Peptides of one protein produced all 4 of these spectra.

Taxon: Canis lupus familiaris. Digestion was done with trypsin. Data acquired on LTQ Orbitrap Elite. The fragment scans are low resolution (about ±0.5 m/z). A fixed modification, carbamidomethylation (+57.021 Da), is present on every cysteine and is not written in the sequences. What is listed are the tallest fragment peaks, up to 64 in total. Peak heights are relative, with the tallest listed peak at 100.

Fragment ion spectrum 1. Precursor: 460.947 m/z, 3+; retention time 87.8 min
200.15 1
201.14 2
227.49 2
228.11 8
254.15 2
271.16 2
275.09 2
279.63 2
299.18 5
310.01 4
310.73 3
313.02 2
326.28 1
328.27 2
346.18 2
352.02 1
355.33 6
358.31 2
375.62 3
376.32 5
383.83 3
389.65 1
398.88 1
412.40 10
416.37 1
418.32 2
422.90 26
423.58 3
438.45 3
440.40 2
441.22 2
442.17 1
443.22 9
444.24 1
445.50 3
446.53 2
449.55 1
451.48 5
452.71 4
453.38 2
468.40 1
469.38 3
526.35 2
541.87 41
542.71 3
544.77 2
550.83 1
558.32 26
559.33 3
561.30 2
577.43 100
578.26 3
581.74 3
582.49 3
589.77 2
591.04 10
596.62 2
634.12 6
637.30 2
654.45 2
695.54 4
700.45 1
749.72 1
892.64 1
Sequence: GGIAGLLLKPANEK (99%)
Matched peaks: 577.43 (y11^2+), 541.87 (y10^2+), 422.90 (y12^3+), 558.32 (y5), 412.40 (b9^2+), 443.22 (y4-H2O), 228.11 (b3), 634.12 (y12^2+), 299.18 (b4), 695.54 (b8), 582.49 (b7), 559.33 (y5 isotope), 469.38 (b6), 444.24 (y4-H2O isotope)

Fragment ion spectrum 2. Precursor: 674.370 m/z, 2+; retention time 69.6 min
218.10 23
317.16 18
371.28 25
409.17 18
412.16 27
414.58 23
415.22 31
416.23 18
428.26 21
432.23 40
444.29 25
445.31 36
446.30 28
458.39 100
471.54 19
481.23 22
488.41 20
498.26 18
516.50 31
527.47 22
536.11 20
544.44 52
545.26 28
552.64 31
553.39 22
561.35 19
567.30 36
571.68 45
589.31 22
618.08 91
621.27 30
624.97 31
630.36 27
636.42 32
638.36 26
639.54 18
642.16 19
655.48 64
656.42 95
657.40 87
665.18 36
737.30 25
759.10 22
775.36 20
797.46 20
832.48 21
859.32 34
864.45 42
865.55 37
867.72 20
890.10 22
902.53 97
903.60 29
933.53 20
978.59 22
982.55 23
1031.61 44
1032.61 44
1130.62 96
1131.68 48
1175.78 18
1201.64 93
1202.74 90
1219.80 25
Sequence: LEQLFRDEVAK (99%)
Matched peaks: 902.53 (b7), 1130.62 (b9), 1201.64 (b10), 618.08 (y10^2+), 1131.68 (b9 isotope), 1031.61 (b8), 864.45 (y7), 665.18 (precursor-H2O^2+), 516.50 (b8^2+), 903.60 (b7 isotope), 446.30 (y4), 371.28 (b3), 218.10 (y2), 553.39 (y9^2+), 428.26 (y4-H2O), 561.35 (y5), 317.16 (y3)

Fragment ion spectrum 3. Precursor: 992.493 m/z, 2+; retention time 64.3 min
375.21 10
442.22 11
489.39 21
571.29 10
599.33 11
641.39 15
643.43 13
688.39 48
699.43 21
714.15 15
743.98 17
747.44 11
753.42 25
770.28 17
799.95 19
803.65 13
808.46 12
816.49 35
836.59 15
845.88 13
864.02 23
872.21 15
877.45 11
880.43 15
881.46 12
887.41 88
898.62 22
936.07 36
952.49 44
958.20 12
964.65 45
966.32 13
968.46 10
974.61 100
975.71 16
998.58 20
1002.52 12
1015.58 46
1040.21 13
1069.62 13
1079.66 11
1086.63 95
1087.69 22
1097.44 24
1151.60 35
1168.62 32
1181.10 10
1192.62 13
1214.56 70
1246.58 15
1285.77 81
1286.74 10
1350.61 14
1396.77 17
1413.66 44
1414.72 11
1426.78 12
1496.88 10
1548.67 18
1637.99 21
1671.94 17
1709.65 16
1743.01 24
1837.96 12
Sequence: QLAEEQAQAQAQAQAAAEK (99%)
Matched peaks: 1086.63 (y11), 887.41 (y9), 1285.77 (y13), 1214.56 (y12), 688.39 (y7), 1015.58 (y10), 952.49 (b9-NH3), 1413.66 (y14), 1151.60 (b11-NH3), 816.49 (y8), 1168.62 (b11), 753.42 (b7-NH3), 1097.44 (b10), 1743.01 (y17), 898.62 (b8), 1087.69 (y11 isotope), 699.43 (b6), 1637.99 (b16), 489.39 (y5), 998.58 (y10-NH3), 1548.67 (b15-H2O), 770.28 (b7), 1671.94 (y16), 1396.77 (y14-NH3), 880.43 (b8-H2O), 836.59 (y16^2+), 872.21 (y17^2+), 1350.61 (b13-NH3), 1069.62 (y11-NH3 or a10), 643.43 (y13^2+), 1837.96 (b18), 442.22 (b4), 1079.66 (b10-H2O), 1414.72 (y14 isotope), 1286.74 (y13 isotope), 571.29 (b5)

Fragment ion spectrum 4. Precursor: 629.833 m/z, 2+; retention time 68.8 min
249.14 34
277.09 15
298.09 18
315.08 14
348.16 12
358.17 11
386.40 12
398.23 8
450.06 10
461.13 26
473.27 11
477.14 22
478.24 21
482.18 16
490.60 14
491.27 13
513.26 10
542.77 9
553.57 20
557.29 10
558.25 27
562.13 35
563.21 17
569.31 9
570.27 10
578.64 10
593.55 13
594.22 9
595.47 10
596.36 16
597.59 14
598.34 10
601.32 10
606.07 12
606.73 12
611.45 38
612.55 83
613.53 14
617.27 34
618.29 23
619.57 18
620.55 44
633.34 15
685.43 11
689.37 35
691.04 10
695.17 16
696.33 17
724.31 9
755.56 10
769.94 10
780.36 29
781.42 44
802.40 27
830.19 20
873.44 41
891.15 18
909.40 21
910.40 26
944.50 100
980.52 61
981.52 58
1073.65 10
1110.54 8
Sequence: WQAALAQTDVR (99%)
Matched peaks: 944.50 (y9), 620.55 (precursor-H2O^2+), 873.44 (y8), 689.37 (y6), 802.40 (y7), 618.29 (y5), 298.09 (b2-NH3), 315.08 (b2), 358.17 (a3), 570.27 (b5), 601.32 (y5-NH3)

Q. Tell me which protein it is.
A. Plectin (PLEC, A0A8I3N0L9).